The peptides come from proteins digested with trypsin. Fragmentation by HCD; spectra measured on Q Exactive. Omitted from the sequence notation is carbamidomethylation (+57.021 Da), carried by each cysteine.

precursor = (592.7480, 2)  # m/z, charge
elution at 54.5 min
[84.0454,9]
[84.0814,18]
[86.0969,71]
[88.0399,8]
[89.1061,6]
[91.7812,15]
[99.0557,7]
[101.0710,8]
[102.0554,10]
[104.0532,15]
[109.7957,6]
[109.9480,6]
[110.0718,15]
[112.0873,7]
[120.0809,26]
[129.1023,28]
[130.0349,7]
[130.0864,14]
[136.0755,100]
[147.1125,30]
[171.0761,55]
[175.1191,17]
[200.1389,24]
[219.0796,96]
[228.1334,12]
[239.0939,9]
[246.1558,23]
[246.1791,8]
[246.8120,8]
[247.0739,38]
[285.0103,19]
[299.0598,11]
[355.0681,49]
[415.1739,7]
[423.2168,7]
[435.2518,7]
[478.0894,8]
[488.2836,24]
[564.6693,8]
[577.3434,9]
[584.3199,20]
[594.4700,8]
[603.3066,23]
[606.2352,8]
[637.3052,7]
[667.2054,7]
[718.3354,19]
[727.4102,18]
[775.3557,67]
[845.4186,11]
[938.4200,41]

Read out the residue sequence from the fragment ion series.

Since the precursor at m/z 592.7480 has charge 2+, its neutral mass is 1183.481 Da.

The y ladder begins at 19.018 (water plus a proton) and is read from the C-terminus:
y1 175.1191: +156.1013 = R
y2 246.1558: +71.0367 = A
y4 488.2836: +242.1278 = maybe E + L/I, or K + N; order not shown
y5 603.3066: +115.0230 = D
y6 718.3354: +115.0288 = D
y7 775.3557: +57.0203 = G
y8 938.4200: +163.0643 = Y
Whole peptide (MH+) minus the last y ion: 246.07 = maybe D + M; order not shown

The steps fix <gap 246.07>YGDD<gap 242.1278>AR, where a mass stands for residues that they leave open.

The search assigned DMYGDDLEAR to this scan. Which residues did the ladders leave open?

Gap 246.07 -> DM (246.067)
Gap 242.1278 -> LE (242.127)
Its calculated mass is 1183.482 Da, and the precursor gives 1183.481.

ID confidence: 99%
What each peak is: 84.05 imm E-H2O, 86.10 imm L/I, 88.04 a1, 102.06 imm E, 104.05 imm M, 112.09 imm R-NH3, 136.08 imm Y, 175.12 y1, 219.08 a2, 246.16 y2, 247.07 b2, 488.28 y4, 603.31 y5, 718.34 y6, 775.36 y7, 938.42 y8